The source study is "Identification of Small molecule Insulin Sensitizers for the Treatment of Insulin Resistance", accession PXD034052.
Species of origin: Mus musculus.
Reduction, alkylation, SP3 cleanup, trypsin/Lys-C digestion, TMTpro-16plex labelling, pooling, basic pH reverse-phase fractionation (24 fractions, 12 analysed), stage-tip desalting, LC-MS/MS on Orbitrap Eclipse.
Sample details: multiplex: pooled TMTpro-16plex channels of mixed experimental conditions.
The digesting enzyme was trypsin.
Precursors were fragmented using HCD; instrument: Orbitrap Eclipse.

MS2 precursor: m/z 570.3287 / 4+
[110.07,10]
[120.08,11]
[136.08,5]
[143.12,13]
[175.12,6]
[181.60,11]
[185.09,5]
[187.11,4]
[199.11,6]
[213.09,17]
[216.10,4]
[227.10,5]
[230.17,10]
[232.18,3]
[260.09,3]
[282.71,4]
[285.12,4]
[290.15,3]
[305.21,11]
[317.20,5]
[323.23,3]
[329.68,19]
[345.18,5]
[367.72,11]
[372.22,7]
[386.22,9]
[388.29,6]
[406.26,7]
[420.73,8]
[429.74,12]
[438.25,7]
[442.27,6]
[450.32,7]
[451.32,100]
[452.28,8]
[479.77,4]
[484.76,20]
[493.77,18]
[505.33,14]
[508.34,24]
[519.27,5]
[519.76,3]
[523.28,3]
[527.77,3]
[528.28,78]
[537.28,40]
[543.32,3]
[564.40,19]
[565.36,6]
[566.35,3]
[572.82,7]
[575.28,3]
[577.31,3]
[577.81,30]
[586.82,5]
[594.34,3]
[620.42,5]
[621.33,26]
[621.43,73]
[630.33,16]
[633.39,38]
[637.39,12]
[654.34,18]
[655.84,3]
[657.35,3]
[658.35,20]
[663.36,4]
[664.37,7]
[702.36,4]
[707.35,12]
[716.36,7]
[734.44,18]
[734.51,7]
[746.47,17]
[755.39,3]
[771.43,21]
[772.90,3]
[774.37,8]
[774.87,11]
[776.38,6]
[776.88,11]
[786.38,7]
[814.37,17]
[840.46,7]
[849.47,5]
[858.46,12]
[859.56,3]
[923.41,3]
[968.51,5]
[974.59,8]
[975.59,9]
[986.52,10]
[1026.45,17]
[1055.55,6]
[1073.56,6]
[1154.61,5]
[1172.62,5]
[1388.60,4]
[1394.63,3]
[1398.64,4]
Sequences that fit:
  (tmtpro)-HTDISQSVSN(deam)GLIGIK(tmtpro)	very likely
Molecular formula: C87[13C]14H170N22[15N]4O32
Monoisotopic mass: 2277.2826 Da
Intensity explained: 57%
Cleavages seen: 14 of 15
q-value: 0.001
Source protein: Anaphase-promoting complex subunit 4 (Anapc4, Q91W96)
Species: Mus musculus
Neutral mass: 2277.286 Da
Residues whose order the peaks leave open: N10-G11
Annotation: y(1)+ at 451.32; y(2)+ at 564.40; y(2)++ at 282.71; y(3)+ at 621.43; y(4)+ at 734.51; b(1)+ at 442.27; b(2)+ at 543.32; b(3)+ at 658.35; b(3)++ at 329.68; b(4)+ at 771.43; b(4)++ at 386.22; b(5)+ at 858.46; b(5)++ at 429.74; b(6)+ at 986.52; b(6)++ at 493.77; b(7)+ at 1073.56; b(7)++ at 537.28; b(8)+ at 1172.62; b(8)++ at 586.82; b(9)++ at 630.33; b(11)++ at 716.36; b(12)++ at 772.90; b(5)-H2O+ at 840.46; b(5)-H2O++ at 420.73; b(6)-H2O+ at 968.51; b(6)-H2O++ at 484.76; b(7)-H2O+ at 1055.55; b(7)-H2O++ at 528.28; b(8)-H2O+ at 1154.61; b(8)-H2O++ at 577.81; b(9)-H2O++ at 621.33; b(11)-H2O++ at 707.35; int SV at 187.11; int SQ at 216.10; int SN(deam)G at 260.09; imm(H) at 110.07; tag ion at 305.21